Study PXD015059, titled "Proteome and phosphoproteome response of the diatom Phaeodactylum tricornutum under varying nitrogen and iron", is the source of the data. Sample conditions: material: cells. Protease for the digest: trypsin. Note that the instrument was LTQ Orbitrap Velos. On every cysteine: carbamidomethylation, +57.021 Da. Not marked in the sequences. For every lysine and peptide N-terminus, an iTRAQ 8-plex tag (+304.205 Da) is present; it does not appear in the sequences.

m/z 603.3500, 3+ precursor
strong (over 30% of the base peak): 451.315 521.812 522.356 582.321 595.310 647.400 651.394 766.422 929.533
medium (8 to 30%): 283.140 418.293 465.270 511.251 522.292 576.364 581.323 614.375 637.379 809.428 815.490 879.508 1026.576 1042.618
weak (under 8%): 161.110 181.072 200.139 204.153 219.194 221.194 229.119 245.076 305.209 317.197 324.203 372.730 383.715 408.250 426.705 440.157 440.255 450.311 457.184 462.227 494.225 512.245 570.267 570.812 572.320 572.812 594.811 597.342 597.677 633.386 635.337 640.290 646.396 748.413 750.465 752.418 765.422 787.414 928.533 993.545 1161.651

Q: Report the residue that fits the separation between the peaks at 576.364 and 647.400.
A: Gap: 71.036 | Match: alanine (A) | Residue mass: 71.037

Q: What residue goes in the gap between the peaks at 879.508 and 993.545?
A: The difference is 114.037, which corresponds to asparagine (N), residue mass 114.043.

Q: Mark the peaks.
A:
ion	m/z
y(1)	451.315
y(2)	522.356
y(3)	651.394
y(4)	766.422
y(4)^2	383.715
y(5)	879.508
y(5)^2	440.255
y(6)	993.545
y(8)	1161.651
y(8)^2	581.323
b(1)	418.293
b(3)	576.364
b(4)	647.400
b(6)	815.490
b(7)	929.533
b(8)	1042.618
y(3)-H2O	633.386
y(3)-H2O^2	317.197
y(4)-H2O	748.413
y(8)-H2O^2	572.320
y(8)-NH3^2	572.812
parent-H2O^3	597.342
parent-NH3^3	597.677
internal ID	229.119
internal DE	245.076
internal PAN	283.140
internal PANID	511.251
internal PANIDE	640.290
intact tag	305.209

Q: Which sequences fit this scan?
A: LSAAPANIDEAK
Probability: 99%

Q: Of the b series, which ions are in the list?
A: b1, b3, b4, b6, b7 and b8.